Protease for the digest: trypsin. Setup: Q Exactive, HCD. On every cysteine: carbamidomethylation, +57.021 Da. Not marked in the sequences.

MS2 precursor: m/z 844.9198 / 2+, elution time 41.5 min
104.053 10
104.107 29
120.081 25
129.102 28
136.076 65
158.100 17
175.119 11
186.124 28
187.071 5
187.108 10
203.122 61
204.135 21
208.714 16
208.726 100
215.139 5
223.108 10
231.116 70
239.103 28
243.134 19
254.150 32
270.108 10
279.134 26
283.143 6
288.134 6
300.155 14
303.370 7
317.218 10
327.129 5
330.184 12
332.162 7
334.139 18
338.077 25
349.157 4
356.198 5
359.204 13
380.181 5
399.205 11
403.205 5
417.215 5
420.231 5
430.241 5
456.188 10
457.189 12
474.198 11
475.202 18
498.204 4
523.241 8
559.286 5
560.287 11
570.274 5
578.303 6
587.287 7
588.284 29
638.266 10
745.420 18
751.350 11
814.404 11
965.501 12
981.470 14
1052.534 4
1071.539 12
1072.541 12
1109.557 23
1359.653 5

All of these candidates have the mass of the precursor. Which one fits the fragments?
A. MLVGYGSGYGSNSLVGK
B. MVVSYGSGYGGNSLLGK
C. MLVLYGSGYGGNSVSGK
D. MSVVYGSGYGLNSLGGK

B, which is MVVSYGSGYGGNSLLGK.

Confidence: 0.99
Interpreted peaks: 204.135 y2 | 317.218 y3 | 745.420 y8 | 965.501 y10 | 1052.534 y11 | 1109.557 y12 | 1359.653 y14 | 231.116 b2 | 330.184 b3 | 417.215 b4 | 129.102 y1-H2O | 186.124 y2-H2O | 187.108 y2-NH3 | 399.205 b4-H2O | 203.122 a2 | 104.053 Imm-M | 136.076 Imm-Y